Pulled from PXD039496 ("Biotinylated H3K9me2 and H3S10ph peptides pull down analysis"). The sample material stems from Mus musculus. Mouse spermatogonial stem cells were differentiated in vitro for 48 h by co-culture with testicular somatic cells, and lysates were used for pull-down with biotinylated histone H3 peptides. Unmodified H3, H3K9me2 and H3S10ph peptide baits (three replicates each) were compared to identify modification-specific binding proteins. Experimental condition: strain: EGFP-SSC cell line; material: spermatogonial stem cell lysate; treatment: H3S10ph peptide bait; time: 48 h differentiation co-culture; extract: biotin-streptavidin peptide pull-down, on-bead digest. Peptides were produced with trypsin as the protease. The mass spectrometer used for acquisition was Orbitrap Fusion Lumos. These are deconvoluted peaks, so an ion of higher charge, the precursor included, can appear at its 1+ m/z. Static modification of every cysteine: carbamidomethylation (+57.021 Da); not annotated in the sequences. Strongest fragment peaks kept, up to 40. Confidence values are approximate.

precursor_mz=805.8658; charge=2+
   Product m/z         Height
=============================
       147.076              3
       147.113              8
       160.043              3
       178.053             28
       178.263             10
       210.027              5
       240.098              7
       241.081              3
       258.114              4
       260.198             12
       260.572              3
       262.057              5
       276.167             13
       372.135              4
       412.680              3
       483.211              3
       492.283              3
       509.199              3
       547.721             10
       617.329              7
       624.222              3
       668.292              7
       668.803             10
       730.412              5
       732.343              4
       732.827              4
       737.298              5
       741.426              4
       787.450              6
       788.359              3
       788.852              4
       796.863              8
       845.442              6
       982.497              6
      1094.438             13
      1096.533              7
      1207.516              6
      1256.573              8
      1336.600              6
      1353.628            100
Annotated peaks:
* 147.11 = y1
* 240.10 = b2-H2O
* 241.08 = b2-NH3
* 260.20 = y2
* 372.14 = internal PCN
* 617.33 = y5
* 624.22 = internal PCNHD
* 668.80 = y11-NH3^2
* 730.41 = y6
* 732.34 = y12-H2O^2
* 732.83 = y12-NH3^2
* 796.86 = parent-H2O^2
* 845.44 = y7
* 982.50 = y8
* 1096.53 = y9
* 1256.57 = y10
* 1336.60 = y11-NH3
* 1353.63 = y11
First choice: EQPCNHDINNELK - confident, 99%
Mods: only the fixed ones; Theoretical neutral mass: 1609.7155 Da; Bonds covered: 9 of 12; Source protein: Inactive peptidyl-prolyl cis-trans isomerase FKBP6 (Fkbp6, Q91XW8); Location: 282-294